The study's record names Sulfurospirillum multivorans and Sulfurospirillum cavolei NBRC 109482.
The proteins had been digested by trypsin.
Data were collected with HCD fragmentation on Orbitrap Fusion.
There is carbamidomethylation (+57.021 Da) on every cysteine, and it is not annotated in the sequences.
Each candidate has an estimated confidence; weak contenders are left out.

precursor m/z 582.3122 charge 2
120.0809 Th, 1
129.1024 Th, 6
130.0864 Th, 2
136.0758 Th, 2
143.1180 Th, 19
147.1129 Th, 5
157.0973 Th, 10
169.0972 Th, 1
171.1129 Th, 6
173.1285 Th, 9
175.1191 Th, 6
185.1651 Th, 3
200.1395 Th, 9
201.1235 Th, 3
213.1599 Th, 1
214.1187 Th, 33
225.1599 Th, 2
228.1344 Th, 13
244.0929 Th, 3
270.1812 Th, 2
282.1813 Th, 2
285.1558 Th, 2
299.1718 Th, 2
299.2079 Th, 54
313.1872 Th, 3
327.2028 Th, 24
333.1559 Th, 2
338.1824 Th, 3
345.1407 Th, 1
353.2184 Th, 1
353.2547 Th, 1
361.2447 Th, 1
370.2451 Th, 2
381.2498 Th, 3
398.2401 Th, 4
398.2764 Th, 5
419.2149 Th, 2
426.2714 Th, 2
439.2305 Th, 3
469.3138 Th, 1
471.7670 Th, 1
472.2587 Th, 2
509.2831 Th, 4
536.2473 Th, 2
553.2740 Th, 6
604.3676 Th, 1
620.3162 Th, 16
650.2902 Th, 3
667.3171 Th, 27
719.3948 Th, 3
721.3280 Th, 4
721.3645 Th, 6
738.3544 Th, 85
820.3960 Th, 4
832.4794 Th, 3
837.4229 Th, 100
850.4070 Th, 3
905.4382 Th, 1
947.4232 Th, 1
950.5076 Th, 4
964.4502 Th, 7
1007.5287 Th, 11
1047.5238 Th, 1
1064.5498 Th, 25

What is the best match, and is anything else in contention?
VGGIVANNTYR
How sure: 99%

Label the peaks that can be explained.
{"837.4229": "y7", "738.3544": "y6", "299.2079": "a4", "214.1187": "b3", "667.3171": "y5", "1064.5498": "y10", "327.2028": "b4", "143.1180": "internal-GI-CO", "228.1344": "internal-GGI", "1007.5287": "y9", "157.0973": "b2", "175.1191": "y1", "553.2740": "y4", "129.1024": "a2", "171.1129": "internal-GI", "398.2764": "a5", "820.3960": "y7-NH3", "398.2401": "internal-IVAN", "950.5076": "y8", "721.3280": "y6-NH3", "439.2305": "y3", "338.1824": "y2", "650.2902": "y5-NH3", "185.1651": "internal-IV-CO", "270.1812": "internal-GIV", "419.2149": "y7++", "285.1558": "internal-VAN", "426.2714": "b5", "136.0758": "imm Y", "536.2473": "y4-NH3", "213.1599": "internal-IV", "1047.5238": "y10-NH3"}
Further peaks fit a co-eluting peptide: SLNETPSNFR, charge 2, m/z 582.79; its peaks: b2 201.1235, y5 620.3162, y6 721.3645, y7 850.4070, y8 964.4502